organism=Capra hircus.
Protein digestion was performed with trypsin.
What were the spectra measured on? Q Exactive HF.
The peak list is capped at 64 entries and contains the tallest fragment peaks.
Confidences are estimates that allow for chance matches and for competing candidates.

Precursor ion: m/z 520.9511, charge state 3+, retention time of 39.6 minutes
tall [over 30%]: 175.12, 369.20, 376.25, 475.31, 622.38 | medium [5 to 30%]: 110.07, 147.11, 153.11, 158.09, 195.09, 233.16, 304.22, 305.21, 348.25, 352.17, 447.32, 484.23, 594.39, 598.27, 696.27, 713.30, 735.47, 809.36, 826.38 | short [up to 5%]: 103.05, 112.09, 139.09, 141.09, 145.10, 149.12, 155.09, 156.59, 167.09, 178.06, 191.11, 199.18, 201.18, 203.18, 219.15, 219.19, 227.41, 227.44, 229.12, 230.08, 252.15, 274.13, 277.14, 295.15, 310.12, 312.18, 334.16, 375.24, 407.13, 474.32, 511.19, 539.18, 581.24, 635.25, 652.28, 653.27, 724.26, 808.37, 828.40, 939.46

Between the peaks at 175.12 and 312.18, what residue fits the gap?
Difference 137.06, in line with histidine (H) (residue mass 137.06).

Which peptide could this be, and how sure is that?
[iTRAQ8plex]-AVFILDNDGHR
Confidence: firm
Other contenders: none

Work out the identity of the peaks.
175.12 y1 | 312.18 y2 | 156.59 y2++ | 369.20 y3 | 484.23 y4 | 598.27 y5 | 713.30 y6 | 826.38 y7 | 939.46 y8 | 376.25 b1 | 475.31 b2 | 622.38 b3 | 735.47 b4 | 158.09 y1-NH3 | 295.15 y2-NH3 | 352.17 y3-NH3 | 581.24 y5-NH3 | 696.27 y6-NH3 | 808.37 y7-H2O | 809.36 y7-NH3 | 348.25 a1 | 447.32 a2 | 594.39 a3 | 167.09 GH-CO internal | 195.09 GH internal | 229.12 LD internal | 230.08 DN internal | 310.12 DGH internal | 110.07 immonium H | 112.09 immonium R-NH3

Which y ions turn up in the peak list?
y1, y2, y3, y4, y5, y6, y7 and y8.

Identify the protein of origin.
Coatomer subunit zeta (COPZ2, A0A452G7S8), residues 48 to 58 (not unique: other genes encoding it, 1).

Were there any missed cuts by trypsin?
Zero missed sites.

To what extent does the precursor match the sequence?
The theoretical value, m/z 520.9527, yields a relative error of -3.1 ppm.